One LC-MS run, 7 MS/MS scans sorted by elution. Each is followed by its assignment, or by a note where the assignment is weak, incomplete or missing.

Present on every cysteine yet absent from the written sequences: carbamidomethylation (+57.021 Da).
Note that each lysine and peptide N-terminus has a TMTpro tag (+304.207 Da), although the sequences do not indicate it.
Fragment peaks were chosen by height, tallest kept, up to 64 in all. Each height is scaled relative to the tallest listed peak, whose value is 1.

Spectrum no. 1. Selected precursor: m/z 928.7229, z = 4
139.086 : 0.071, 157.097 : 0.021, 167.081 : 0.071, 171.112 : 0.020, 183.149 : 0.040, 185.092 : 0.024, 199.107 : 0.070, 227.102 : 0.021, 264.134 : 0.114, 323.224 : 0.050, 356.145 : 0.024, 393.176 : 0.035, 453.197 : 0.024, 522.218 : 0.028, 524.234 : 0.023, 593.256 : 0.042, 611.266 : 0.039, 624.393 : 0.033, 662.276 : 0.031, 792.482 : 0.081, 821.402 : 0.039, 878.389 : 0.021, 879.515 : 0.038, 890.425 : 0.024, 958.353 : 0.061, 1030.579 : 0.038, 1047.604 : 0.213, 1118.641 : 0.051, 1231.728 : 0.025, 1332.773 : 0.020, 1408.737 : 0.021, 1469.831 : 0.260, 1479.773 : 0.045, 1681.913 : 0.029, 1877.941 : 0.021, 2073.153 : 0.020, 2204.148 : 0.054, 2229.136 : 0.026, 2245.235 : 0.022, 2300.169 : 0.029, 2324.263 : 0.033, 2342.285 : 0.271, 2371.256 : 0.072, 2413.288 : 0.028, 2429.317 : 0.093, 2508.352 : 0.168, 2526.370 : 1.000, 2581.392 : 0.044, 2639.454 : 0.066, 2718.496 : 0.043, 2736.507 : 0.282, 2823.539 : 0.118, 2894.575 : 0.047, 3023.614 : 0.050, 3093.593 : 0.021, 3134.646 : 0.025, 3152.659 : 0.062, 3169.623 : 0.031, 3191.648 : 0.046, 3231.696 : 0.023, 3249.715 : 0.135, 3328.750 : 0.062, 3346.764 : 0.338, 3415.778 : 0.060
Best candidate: TPSPPEEASPLPS(+79.97)PTASPN(+0.98)HTLAPASPAPVRPR (0.75) / TPS(+79.97)PPEEASPLPSPTASPNHTLAPASPAPVRPR with an M+1 precursor (0.05)
Neutral mass: 3710.862 Da
Peak labels (best match): 624.393 y5, 792.482 y7, 879.515 y8, 1030.579 y10-NH3, 1047.604 y10, 1118.641 y11, 1231.728 y12, 1332.773 y13, 1469.831 y14, 1681.913 y16, 2204.148 y22-H3PO4

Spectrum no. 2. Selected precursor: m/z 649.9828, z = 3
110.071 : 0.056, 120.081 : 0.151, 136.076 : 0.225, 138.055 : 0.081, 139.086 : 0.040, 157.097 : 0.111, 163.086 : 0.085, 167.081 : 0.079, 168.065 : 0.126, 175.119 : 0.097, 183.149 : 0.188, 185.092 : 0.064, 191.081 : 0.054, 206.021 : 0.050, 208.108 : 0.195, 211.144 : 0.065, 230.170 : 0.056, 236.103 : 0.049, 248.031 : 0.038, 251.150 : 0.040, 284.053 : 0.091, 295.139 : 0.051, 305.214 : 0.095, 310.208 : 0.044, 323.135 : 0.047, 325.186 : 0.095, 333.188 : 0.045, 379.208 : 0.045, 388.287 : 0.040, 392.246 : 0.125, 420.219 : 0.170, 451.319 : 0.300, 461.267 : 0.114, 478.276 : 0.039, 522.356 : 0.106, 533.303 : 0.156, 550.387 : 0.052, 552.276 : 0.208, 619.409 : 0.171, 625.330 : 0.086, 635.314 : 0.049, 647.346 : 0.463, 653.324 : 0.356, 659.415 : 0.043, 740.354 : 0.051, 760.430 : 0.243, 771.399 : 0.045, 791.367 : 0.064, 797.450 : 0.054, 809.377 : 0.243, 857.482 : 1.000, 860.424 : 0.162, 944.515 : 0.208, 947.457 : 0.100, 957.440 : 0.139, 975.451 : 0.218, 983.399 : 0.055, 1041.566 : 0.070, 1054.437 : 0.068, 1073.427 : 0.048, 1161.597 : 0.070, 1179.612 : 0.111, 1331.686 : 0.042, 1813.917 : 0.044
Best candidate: SCTSS(+79.97)PSPLNLSSAR (0.90)
Molecular formula: C70[13C]7H132N21[15N]2O31PS
Monoisotopic mass: 1946.9093 Da
Matched intensity: 55%
Bond coverage: 13 of 14
Neutral mass: 1946.927 Da
Peak labels: 157.097 PS-CO internal, 167.081 PS-H2O internal, 175.119 y1, 183.149 PL-CO internal, 185.092 PS internal, 211.144 PL internal, 305.214 tag ion, 325.186 PLN internal, 333.188 y3, 392.246 b1, 420.219 y4, 533.303 y5, 552.276 b2, 625.330 a3, 635.314 b3-H2O, 647.346 y6, 653.324 b3, 740.354 b4, 760.430 y7, 809.377 b5-H3PO4, 857.482 y8, 944.515 y9, 1041.566 y10, 1073.427 b7-H2O

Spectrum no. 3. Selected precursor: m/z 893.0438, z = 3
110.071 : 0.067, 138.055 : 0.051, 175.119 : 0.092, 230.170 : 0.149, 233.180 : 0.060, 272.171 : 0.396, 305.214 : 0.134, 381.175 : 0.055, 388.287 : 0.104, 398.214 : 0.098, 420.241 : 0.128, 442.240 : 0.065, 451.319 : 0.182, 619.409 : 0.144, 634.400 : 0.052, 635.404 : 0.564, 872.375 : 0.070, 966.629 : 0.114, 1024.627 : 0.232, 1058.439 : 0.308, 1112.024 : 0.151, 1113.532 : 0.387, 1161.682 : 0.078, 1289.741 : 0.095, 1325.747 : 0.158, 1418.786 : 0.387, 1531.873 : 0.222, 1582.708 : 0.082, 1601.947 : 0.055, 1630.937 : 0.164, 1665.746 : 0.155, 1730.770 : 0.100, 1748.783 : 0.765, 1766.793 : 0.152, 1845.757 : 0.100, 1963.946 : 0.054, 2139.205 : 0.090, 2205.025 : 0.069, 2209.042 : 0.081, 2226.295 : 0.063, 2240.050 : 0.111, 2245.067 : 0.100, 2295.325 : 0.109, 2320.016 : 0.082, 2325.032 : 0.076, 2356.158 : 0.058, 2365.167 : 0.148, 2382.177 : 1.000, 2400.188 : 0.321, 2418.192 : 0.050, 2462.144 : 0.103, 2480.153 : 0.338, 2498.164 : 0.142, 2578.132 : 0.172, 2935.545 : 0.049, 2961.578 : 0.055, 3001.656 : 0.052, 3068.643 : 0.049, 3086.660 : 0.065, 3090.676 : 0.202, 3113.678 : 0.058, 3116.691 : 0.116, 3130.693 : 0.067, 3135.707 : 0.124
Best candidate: DYCEADGLS(+79.97)ERT(+79.97)T(+79.97)PSK (0.75)
Neutral mass: 2676.110 Da
Peak labels: 305.214 tag ion, 420.241 b1, 451.319 y1, 635.404 y3, 872.375 b4, 1058.439 b6, 1582.708 b11-H3PO4

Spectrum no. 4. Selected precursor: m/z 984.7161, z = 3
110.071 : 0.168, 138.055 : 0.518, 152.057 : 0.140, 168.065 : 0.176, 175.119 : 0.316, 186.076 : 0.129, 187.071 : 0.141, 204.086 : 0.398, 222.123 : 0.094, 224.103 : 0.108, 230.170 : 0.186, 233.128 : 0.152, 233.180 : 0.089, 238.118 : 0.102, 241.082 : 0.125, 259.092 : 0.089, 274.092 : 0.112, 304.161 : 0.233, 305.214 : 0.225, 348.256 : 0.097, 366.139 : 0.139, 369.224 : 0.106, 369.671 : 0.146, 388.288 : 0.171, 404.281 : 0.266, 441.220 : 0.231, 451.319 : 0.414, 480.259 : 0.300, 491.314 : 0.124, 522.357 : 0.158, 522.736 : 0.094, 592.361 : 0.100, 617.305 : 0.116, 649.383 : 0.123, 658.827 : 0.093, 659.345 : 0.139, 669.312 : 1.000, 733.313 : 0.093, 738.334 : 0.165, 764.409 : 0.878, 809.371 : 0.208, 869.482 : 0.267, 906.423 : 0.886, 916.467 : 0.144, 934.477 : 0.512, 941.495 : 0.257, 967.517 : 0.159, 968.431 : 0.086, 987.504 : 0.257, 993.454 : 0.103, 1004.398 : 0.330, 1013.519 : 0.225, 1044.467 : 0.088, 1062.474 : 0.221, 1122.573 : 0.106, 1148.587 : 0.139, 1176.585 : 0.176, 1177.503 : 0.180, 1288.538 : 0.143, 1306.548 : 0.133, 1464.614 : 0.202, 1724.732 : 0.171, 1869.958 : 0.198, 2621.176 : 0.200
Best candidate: VSTGDTS(+79.97)PYGTEDS(+79.97)SPAS(+79.97)PMHER (0.50) / VSTGDTS(+79.97)PYGT(+79.97)EDSSPAS(+79.97)PMHER (0.15) / VSTGDTS(+79.97)PY(+79.97)GTEDSSPAS(+79.97)PMHER (0.15) / VSTGDTS(+79.97)PYGTEDSS(+79.97)PAS(+79.97)PMHER (0.05)
Neutral mass: 2951.126 Da
Peak labels (best match): 110.071 imm(H), 175.119 y1, 304.161 y2, 305.214 tag ion, 369.671 y6-H3PO4++, 404.281 b1, 441.220 y3, 491.314 b2, 592.361 b3, 649.383 b4, 669.312 y5, 738.334 y6-H3PO4, 764.409 b5, 809.371 y7-H3PO4, 906.423 y8-H3PO4, 934.477 b7-H3PO4, 993.454 y9-H3PO4, 1004.398 y8

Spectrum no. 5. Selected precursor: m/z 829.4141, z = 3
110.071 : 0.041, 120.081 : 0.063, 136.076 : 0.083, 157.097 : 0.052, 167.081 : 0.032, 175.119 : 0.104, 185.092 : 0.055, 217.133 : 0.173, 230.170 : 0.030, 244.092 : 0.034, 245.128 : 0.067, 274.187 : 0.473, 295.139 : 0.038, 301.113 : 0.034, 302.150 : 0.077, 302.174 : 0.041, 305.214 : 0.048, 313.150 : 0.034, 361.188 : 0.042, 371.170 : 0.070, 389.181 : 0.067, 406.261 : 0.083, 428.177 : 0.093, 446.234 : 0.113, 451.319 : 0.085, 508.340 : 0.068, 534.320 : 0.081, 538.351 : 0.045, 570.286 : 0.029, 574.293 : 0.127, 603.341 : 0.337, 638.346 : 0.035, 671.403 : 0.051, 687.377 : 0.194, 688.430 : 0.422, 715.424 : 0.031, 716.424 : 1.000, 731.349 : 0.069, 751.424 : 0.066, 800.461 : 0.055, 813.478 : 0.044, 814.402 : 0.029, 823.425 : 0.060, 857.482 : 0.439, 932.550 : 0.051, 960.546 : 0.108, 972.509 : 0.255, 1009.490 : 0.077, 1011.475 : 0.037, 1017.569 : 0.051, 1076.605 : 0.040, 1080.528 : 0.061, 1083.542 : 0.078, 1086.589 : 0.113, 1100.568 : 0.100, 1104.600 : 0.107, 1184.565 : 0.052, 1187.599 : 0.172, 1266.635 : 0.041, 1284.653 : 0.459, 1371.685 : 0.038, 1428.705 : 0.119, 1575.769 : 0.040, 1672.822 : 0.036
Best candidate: TQS(+79.97)LPFGSPSQN(+0.98)GLLQGDVR (0.90)
Molecular formula: C98[13C]7H170N27[15N]2O38P
Monoisotopic mass: 2485.2175 Da
Matched intensity: 77%
Bond coverage: 17 of 19
Neutral mass: 2485.220 Da
Peak labels: 120.081 imm(F), 157.097 SP-CO internal, 167.081 SP-H2O internal, 175.119 y1, 185.092 SP internal, 217.133 PF-CO internal, 244.092 QN(+0.98) internal, 245.128 PF internal, 274.187 y2, 295.139 PSQ-H2O internal, 301.113 QN(+0.98)G internal, 302.150 PFG internal, 305.214 tag ion, 313.150 PSQ internal, 389.181 PFGS internal, 406.261 b1, 428.177 PSQN(+0.98) internal, 446.234 y4, 534.320 b2, 574.293 y5, 603.341 b3-H3PO4, 687.377 y6, 716.424 b4-H3PO4, 800.461 y7, 813.478 b5-H3PO4, 814.402 b4, 857.482 y8, 960.546 b6-H3PO4, 972.509 y9, 1017.569 b7-H3PO4, 1083.542 y10-NH3, 1100.568 y10, 1104.600 b8-H3PO4, 1184.565 b8-H2O, 1187.599 y11, 1266.635 y12-H2O, 1284.653 y12, 1371.685 y13, 1428.705 y14, 1575.769 y15, 1672.822 y16

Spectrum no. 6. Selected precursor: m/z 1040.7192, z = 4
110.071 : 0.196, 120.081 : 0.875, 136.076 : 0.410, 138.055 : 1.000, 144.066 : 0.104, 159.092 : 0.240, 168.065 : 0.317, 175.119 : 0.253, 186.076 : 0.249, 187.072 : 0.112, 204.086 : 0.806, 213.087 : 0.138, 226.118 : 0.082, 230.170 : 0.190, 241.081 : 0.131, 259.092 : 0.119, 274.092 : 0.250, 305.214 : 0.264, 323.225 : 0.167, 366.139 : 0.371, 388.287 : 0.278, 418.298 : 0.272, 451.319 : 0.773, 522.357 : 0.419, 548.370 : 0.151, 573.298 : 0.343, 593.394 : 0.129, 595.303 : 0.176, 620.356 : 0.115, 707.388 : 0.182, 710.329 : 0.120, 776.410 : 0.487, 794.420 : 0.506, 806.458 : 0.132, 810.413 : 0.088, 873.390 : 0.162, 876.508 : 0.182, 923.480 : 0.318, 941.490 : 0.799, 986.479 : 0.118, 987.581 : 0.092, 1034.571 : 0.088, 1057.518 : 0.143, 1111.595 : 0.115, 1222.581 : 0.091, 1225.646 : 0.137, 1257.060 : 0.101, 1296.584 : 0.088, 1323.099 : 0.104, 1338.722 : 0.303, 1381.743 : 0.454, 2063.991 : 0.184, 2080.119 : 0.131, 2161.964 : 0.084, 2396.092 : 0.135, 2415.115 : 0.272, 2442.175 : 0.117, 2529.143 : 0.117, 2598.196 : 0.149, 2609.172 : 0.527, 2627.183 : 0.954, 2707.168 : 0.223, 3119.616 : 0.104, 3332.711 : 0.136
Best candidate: LSDSSFVANLPNGYMPDLQRPESSSSS(+79.97)PAS(+79.97)PATER with an M+1 precursor (0.35) / LSDSSFVANLPNGYMPDLQRPESSS(+79.97)SSPAS(+79.97)PATER with an M+1 precursor (0.10) / LSDSSFVANLPNGYMPDLQRPESS(+79.97)SSSPAS(+79.97)PATER with an M+1 precursor (0.10) / LSDSSFVANLPNGYMPDLQRPES(+79.97)SSSSPAS(+79.97)PATER with an M+1 precursor (0.10)
Neutral mass: 4158.848 Da (M+1 peak)
Peak labels (best match): 120.081 imm(F), 136.076 imm(Y), 175.119 y1, 305.214 tag ion, 418.298 b1, 573.298 y5, 620.356 b3, 707.388 b4, 776.410 b5-H2O, 794.420 b5, 810.413 y8-H3PO4, 923.480 b6-H2O, 941.490 b6, 1111.595 b8, 1225.646 b9, 1338.722 b10

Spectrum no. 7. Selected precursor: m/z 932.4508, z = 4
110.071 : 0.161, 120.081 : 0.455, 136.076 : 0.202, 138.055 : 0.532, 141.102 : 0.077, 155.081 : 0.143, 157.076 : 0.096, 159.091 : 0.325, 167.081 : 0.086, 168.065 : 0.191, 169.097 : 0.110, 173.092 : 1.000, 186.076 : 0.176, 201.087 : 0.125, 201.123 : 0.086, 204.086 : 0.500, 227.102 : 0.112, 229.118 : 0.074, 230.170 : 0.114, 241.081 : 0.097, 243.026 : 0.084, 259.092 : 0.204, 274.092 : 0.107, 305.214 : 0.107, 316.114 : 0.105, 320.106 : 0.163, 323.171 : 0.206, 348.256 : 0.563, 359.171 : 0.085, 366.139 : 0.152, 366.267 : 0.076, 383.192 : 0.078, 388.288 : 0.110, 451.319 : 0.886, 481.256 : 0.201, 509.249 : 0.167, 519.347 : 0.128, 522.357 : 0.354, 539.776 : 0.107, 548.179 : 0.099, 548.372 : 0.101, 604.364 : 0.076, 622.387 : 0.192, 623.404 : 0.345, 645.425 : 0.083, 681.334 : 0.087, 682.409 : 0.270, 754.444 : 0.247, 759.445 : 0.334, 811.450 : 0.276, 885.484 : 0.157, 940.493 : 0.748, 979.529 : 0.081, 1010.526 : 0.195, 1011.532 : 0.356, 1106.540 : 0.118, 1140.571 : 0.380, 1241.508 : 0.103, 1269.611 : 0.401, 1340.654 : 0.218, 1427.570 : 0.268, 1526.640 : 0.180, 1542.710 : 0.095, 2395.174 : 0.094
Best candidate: TLYEEAEEASDISQQVANLAIS(+79.97)PTTPGPAWPG (0.45) / TLYEEAEEASDISQQVANLAISPTT(+79.97)PGPAWPG (0.25) / TLYEEAEEASDIS(+79.97)QQVANLAISPTTPGPAWPG (0.10) / TLYEEAEEASDISQQVANLAISPT(+79.97)TPGPAWPG (0.05)
Neutral mass: 3725.774 Da
Peak labels (best match): 136.076 imm(Y), 155.081 y2-H2O, 159.091 imm(W), 173.092 y2, 305.214 tag ion, 323.171 PGPA internal, 359.171 y3, 509.249 PGPAW internal, 519.347 b2, 681.334 y7, 682.409 b3, 811.450 b4, 940.493 b5, 1011.532 b6, 1140.571 b7, 1269.611 b8, 1340.654 b9, 1542.710 b11

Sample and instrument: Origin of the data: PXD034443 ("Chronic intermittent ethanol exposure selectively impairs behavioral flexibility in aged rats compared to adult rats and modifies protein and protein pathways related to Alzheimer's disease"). The sample was sourced from Rattus norvegicus. The sample: material: hippocampus; time: aged (70 weeks old at start); extract: phosphopeptide enrichment; tmt mix: ethanol gavage and water gavage rats; fraction: 11. The digesting enzyme was trypsin. Measured on Q Exactive HF.